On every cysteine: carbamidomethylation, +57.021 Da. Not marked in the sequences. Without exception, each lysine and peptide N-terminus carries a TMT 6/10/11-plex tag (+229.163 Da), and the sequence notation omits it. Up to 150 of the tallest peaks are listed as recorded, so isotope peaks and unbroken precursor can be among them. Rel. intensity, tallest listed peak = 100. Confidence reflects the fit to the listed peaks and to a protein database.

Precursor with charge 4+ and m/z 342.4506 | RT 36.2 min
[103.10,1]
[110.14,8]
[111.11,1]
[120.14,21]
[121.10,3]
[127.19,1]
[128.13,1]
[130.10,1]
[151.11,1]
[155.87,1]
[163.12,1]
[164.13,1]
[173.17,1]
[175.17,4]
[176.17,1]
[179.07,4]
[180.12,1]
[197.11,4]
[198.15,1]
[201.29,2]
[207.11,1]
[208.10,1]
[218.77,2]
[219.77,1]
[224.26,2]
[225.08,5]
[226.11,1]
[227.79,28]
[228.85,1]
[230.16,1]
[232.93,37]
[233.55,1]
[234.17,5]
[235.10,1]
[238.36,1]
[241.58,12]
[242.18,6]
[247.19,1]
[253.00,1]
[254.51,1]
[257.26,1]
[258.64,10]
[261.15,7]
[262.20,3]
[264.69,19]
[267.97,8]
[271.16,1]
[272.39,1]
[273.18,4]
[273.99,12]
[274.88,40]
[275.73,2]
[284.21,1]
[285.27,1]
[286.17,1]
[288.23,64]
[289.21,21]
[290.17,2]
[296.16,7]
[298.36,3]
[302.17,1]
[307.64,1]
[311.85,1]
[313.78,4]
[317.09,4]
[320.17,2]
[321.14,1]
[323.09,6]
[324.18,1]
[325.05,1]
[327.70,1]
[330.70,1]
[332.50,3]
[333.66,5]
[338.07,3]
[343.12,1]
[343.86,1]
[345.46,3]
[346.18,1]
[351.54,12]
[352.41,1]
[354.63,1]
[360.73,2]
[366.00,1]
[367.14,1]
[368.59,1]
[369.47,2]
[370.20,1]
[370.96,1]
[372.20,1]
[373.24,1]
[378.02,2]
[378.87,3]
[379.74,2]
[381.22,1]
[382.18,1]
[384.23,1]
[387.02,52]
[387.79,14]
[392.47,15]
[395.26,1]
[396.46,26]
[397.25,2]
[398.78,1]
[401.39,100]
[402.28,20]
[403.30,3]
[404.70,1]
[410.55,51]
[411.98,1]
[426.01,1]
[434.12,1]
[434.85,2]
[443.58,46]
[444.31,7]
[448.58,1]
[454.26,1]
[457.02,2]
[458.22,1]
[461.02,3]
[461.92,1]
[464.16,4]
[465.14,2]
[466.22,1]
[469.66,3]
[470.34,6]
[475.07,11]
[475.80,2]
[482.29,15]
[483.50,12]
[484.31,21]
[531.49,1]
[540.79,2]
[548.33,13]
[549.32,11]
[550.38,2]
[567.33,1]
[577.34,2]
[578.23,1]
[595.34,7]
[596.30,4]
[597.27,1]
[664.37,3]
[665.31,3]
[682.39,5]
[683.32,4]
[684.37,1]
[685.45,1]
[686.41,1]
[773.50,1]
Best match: DHISHFILR
How sure: confident, 99%
Formula: C60[13C]4H100N17[15N]O15; Share of listed intensity explained: 52%; Protein match: DNA primase large subunit (PRIM2, P49643); Residues: 99-107; Neutral mass: 1365.773 Da; Stretches of unproven order: D1-H2
Assigned peaks: y1 175.17 | y2 288.23 | y3 401.39 | y4 548.33 | y4++ 274.88 | y6++ 387.02 | y7++ 443.58 | b2 482.29 | b2++ 241.58 | b3 595.34 | b4 682.39 | b5++ 410.55 | b5+++ 273.99 | b6-H2O++ 475.07 | imm(H) 110.14 | imm(F) 120.14 | y3 13C 402.28 | b3 13C 596.30

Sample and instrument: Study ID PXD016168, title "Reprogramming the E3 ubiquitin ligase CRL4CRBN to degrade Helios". Material from Homo sapiens was analysed. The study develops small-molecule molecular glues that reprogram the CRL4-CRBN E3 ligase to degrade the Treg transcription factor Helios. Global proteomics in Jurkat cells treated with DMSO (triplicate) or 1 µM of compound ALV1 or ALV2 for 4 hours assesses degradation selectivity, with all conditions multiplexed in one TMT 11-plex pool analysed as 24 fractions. Sample details: run type: fraction series; strain: Jurkat; material: cells; health: T-cell acute lymphoblastic leukemia cell line; time: 4 hours; tmt channels: vehicle (DMSO) x3, ALV1 1 µM, ALV2 1 µM; fraction: 4. Proteins were digested with trypsin. Instrument = Orbitrap Fusion Lumos; fragmentation = CID. Low-resolution MS/MS; allow 0.5 m/z on fragment masses.